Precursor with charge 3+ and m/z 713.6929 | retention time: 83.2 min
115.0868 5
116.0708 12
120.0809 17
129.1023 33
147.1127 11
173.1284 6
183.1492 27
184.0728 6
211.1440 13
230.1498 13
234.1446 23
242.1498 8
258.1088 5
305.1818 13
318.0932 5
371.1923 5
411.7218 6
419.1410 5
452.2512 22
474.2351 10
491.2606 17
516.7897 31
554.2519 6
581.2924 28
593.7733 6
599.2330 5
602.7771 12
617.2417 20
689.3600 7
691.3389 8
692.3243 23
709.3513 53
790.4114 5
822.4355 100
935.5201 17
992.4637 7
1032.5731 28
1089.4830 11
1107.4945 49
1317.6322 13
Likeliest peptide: TKFNPTTSDDPIIQEFASK
Conf.: 99%
Formula: C95H147N23O33
Mass error: +1.7 ppm
Intensity explained: 95%
Bonds covered: 14 of 18
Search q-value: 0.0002
Protein match: Eukaryotic translation initiation factor 3 subunit D (A0A0F7SMQ5)
Stretches of unproven order: T1-K2, F3-N4, P5-T6, S8-D9
Ion assignments:
y1	147.1127
y2	234.1446
y3	305.1818
y4	452.2512
y5	581.2924
y6	709.3513
y7	822.4355
y7++	411.7218
y8	935.5201
y9	1032.5731
y9++	516.7897
b2	230.1498
b4	491.2606
b6	689.3600
b7	790.4114
b9	992.4637
b10	1107.4945
b10++	554.2519
b11++	602.7771
b12	1317.6322
y1-H2O	129.1023
y6-H2O	691.3389
y6-NH3	692.3243
b4-NH3	474.2351
b10-H2O	1089.4830
b11-H2O++	593.7733
internal-PI-CO	183.1492
internal-PI	211.1440
internal-IQ	242.1498
internal-QE	258.1088
internal-SDD	318.0932
internal-IQE	371.1923
internal-TSDD	419.1410
internal-PTTSDD	617.2417
Imm-F	120.0809

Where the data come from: The sample is from Phaffia rhodozyma. Experimental condition: strain: CBS 6938; genotype: wild type; material: cells; time: 12 h culture; extract: K-ε-GG ubiquitin remnant peptide enrichment. Digestion protease: trypsin. Instrument = Q Exactive HF-X; fragmentation = HCD.